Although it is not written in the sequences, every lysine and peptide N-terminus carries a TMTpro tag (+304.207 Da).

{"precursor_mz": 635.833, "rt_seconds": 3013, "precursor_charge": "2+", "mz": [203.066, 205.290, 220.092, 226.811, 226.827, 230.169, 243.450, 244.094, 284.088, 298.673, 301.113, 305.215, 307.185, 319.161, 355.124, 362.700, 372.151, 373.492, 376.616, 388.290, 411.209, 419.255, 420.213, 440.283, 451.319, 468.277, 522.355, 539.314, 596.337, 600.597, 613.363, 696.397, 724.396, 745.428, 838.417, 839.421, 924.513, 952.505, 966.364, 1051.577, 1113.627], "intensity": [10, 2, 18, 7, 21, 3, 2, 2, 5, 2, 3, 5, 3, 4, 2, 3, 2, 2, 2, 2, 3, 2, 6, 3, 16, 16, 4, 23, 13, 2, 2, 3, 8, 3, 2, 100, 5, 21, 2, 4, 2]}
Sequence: YAGQDIVSN (prob. 99%)
Monoisotopic mass: 1269.6526 Da
Precursor neutral mass: 1269.651 Da
Peptide ends: one end was not made by the enzyme
Fragment annotation: y2-NH3 = 203.066, y2 = 220.092, internal-QD = 244.094, internal-GQD = 301.113, cleaved tag = 305.215, y3 = 319.161, internal-AGQD = 372.151, a1 = 440.283, b1 = 468.277, b2 = 539.314, b3 = 596.337, a4 = 696.397, b4 = 724.396, b5 = 839.421, a6 = 924.513, b6 = 952.505, b7 = 1051.577

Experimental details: Proteolysis was carried out with trypsin. Acquired on Orbitrap Fusion Lumos.